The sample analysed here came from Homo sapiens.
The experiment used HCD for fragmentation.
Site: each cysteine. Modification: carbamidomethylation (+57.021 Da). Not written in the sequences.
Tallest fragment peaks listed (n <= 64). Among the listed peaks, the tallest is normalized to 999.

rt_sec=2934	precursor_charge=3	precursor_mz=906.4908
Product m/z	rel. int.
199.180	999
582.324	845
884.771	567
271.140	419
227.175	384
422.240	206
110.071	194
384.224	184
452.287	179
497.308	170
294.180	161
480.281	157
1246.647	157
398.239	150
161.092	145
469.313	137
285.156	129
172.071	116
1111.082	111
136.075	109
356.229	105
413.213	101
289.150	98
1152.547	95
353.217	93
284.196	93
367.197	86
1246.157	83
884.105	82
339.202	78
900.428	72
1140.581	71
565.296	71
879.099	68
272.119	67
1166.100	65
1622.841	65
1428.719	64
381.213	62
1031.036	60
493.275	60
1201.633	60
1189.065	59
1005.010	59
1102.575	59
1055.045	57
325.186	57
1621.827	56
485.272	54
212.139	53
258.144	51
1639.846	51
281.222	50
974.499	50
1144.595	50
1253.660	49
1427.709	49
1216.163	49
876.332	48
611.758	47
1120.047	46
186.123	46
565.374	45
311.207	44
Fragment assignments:
199.180 a2
582.324 y6
271.140 y3-H2O
227.175 b2
422.240 internal-PPVQ
110.071 imm(H)
384.224 internal-LGNV
497.308 b5
294.180 internal-PPV
480.281 b5-NH3
398.239 b4
161.092 y2
469.313 a5
285.156 internal-LGN
172.071 internal-GN
1111.082 y20++
289.150 y3
284.196 b3
1246.157 y23++
565.296 y6-NH3
1428.719 y13
381.213 b4-NH3
493.275 internal-PPVQA
1005.010 y18++
1102.575 y20-NH3++
325.186 internal-PVQ
485.272 y5
258.144 internal-KE
1144.595 y11
186.123 internal-GK
Top hit: LLGNVLVCVLAHHFGKEFTPPVQAA
P(correct): 90%
PTMs: only the fixed ones | Chemical formula: C126H197N33O32S | Share of listed intensity explained: 65% | Cleavages seen: 11 of 24 | Taxon: Homo sapiens | Measured neutral mass: 2716.451 Da | Residues the ladder does not order: L6-V7, C8-H12, H13-F14, G15-T19, P21-V22